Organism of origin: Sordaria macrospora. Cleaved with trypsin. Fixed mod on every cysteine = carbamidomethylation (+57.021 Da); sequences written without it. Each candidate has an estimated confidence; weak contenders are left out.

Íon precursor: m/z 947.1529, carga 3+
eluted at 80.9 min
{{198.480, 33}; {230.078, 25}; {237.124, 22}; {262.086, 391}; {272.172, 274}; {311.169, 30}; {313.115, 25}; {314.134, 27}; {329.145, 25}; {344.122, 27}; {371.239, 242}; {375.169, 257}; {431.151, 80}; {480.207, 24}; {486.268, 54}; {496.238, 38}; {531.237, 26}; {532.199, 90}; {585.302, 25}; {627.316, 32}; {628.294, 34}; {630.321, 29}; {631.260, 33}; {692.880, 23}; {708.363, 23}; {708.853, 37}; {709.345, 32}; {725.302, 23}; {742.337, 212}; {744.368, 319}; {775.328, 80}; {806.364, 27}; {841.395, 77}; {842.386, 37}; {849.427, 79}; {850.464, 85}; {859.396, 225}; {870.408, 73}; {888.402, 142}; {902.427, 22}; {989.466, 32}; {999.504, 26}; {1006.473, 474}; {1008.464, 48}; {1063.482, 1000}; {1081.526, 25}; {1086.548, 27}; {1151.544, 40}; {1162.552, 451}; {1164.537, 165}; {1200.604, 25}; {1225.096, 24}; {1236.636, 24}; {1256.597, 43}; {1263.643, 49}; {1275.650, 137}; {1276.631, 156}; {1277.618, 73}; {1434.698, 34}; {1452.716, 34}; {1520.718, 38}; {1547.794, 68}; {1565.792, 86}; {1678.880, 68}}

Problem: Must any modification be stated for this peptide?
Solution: None.

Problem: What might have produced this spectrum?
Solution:
1. YTQSGGVRPFGISTLIVGFDNGSDVPR (prob. 0.99)

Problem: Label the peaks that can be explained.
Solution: 230.08 (internal-DN) | 237.12 (a(2)+) | 272.17 (y(2)+) | 371.24 (y(3)+) | 375.17 (b(3)-H2O+) | 480.21 (b(4)+) | 486.27 (y(4)+) | 630.32 (y(6)+) | 744.37 (y(7)+) | 841.40 (y(8)-H2O+) | 849.43 (b(8)+) | 859.40 (y(8)+) | 1006.47 (y(9)+) | 1063.48 (y(10)+) | 1162.55 (y(11)+) | 1263.64 (b(12)+) | 1275.65 (y(12)+) | 1434.70 (b(14)-NH3+) | 1547.79 (b(15)-NH3+)

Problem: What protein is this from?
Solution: Proteasome component PRE6 (SMACR_02203, A0A8S8ZSW6), residues 69 to 95.

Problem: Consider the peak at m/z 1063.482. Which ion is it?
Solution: For m/z 1063.482, the assignment is y(10)+: the last 10 residues (GFDNGSDVPR), charge 1+.

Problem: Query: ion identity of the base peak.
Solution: You are looking at y(10)+ at m/z 1063.482, which corresponds to the last 10 residues (GFDNGSDVPR), charge 1+.

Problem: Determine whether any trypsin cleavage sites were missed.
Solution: No.